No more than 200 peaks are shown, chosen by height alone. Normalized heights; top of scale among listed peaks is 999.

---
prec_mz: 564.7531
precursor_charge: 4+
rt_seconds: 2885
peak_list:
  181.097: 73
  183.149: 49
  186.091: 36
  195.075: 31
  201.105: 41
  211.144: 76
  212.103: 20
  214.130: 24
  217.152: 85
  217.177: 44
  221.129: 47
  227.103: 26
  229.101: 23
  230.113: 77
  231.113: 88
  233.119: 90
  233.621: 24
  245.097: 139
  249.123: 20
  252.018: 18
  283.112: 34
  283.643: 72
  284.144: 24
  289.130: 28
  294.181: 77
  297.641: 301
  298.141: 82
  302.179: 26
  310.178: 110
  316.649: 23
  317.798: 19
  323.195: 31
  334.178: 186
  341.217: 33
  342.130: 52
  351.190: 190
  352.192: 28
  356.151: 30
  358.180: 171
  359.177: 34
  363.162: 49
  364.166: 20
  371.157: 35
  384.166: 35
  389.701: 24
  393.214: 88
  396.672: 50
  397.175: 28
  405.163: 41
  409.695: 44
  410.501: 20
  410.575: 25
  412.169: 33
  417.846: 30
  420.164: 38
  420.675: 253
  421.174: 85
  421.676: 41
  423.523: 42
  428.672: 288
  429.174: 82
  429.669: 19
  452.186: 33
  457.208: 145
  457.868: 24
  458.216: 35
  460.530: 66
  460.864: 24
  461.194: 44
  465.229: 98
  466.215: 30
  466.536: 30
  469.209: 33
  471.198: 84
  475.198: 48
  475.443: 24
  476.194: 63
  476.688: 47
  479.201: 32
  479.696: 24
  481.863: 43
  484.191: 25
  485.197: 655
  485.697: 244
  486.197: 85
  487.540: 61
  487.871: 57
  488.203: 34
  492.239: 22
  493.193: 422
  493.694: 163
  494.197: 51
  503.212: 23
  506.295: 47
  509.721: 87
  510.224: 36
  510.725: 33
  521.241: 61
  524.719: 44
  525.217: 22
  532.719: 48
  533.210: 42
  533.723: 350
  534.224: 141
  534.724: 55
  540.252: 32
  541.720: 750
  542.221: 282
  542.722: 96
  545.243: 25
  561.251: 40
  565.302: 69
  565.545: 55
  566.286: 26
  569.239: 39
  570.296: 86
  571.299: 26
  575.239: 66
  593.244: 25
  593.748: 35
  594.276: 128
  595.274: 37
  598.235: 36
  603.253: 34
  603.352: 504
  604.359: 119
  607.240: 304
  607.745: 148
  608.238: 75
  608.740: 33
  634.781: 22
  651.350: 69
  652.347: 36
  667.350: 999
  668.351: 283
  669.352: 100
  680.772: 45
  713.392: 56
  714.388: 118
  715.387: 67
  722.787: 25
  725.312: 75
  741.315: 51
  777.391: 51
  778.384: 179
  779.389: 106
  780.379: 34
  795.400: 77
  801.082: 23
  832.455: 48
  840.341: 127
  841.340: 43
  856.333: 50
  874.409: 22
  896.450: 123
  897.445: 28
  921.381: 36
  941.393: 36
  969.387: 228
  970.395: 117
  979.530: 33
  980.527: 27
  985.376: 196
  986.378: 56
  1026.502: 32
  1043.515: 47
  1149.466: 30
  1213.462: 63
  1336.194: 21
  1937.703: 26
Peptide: RGHNEMDEPM[Oxidation]FTQPLM[Oxidation]YK
Estimated probability: 90%
Alternative assignments: RGHNEM[Oxidation]DEPMFTQPLM[Oxidation]YK - 10%
Elemental formula: C96H146N26O31S3 | Precursor error: +1.0 ppm | Share of listed intensity explained: 60% | Cleavages seen: 15 of 17 | Source protein: 2-oxoglutarate dehydrogenase-like, mitochondrial (Ogdhl, E9Q7L0) | Location: 517-534 | Precursor neutral mass: 2254.983 Da | Residues whose order the peaks leave open: R1-G2, Y17-K18
Identified fragments (top candidate): 183.149 int. PL-CO, 211.144 int. PL, 212.103 int. TQ-H2O, 214.130 b2, 221.129 int. FT-CO, 227.103 int. EP, 230.113 int. TQ, 231.113 int. FT-H2O, 233.119 b4++, 233.621 b4++ 13C, 245.097 int. PM[Oxidation], 249.123 int. FT, 289.130 b5-NH3++, 297.641 b5++, 298.141 b5++ 13C, 302.179 y5-CH4SO++, 310.178 y2, 323.195 a3, 334.178 y5++, 342.130 int. DEP, 351.190 b3, 352.192 b3 13C, 356.151 b9+++, 358.180 int. PLM[Oxidation], 363.162 b6++, 393.214 y3-CH4SO, 405.163 b10+++, 420.675 b7++, 421.174 b7++ 13C, 421.676 b7++ 13C2, 457.208 y3, 465.229 b4, 476.194 b8-H2O++, 476.688 b8-NH3++, 485.197 b8++, 485.697 b8++ 13C, 486.197 b8++ 13C2, 506.295 y4-CH4SO, 521.241 int. PLM[Oxidation]Y, 524.719 b9-H2O++, 525.217 b9-H2O++ 13C, 533.723 b9++, 534.224 b9++ 13C, 534.724 b9++ 13C2, 570.296 y4, 571.299 y4 13C, 594.276 b5, 595.274 b5 13C, 598.235 b10-H2O++, 603.352 y5-CH4SO, 604.359 y5-CH4SO 13C, 607.240 b10++, 607.745 b10++ 13C, 667.350 y5, 668.351 y5 13C, 669.352 y5 13C2, 680.772 b11++, 722.787 b12-NH3++, 725.312 b6, 778.384 y6-NH3, 779.389 y6-NH3 13C, 795.400 y6, 832.455 y7-CH4SO, 840.341 b7, 841.340 b7 13C, 896.450 y7, 897.445 y7 13C, 941.393 a8, 969.387 b8, 970.395 b8 13C, 979.530 y8-CH4SO, 980.527 y8-CH4SO 13C, 1026.502 y8-NH3, 1043.515 y8, 1213.462 b10

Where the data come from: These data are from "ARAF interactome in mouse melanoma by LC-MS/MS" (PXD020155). The sample was sourced from Mus musculus. Experimental condition: strain: NRAS-mutated mouse melanoma cells; material: cultured melanoma cells; medium: HAM F-12 with 10% fetal bovine serum; extract: anti-ARAF immunoprecipitation, on-bead tryptic digest. Digestion protease: trypsin. Fragment spectra were generated by HCD and measured on Q Exactive HF-X.